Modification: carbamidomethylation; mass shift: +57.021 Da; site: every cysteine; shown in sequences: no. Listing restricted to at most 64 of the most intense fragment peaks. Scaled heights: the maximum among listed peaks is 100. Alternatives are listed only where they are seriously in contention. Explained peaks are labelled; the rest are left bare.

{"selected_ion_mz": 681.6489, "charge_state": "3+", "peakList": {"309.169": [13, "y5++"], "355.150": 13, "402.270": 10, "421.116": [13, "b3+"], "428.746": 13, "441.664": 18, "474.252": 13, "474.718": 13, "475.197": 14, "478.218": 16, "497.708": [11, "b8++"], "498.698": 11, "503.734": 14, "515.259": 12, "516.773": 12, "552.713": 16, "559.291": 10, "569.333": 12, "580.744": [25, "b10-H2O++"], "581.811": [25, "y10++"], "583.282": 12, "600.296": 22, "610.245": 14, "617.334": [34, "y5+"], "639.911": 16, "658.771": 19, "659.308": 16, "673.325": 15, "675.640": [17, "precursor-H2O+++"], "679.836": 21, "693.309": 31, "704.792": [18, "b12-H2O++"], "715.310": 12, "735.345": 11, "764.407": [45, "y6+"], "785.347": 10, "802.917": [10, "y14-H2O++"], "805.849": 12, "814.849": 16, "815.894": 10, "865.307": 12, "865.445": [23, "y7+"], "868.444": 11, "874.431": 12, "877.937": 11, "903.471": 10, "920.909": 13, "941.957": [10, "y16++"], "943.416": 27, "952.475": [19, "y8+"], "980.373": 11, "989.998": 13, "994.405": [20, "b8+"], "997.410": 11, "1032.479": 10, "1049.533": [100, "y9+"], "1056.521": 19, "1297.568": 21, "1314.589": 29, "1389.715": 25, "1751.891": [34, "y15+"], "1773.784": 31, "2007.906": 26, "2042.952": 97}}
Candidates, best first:
1) CMEPHPEIPSTFNSLQR [0.99]
Formula: C87H135N25O28S2
Precursor error: -4.9 ppm
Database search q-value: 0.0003
Source protein: ADP-ribosylhydrolase ARH3 (Adprs, Q8CG72)
Species: Mus musculus

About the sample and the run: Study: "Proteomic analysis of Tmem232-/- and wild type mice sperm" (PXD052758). Source organism: Mus musculus. Recorded for this sample: material: sperm from caudal epididymis; time: 8 weeks old; multiplexed genotypes: Tmem232 knockout and wild type. Enzyme: trypsin. MS/MS acquired on timsTOF Pro. Fragments with a clear isotope pattern were recalculated as singly charged ions.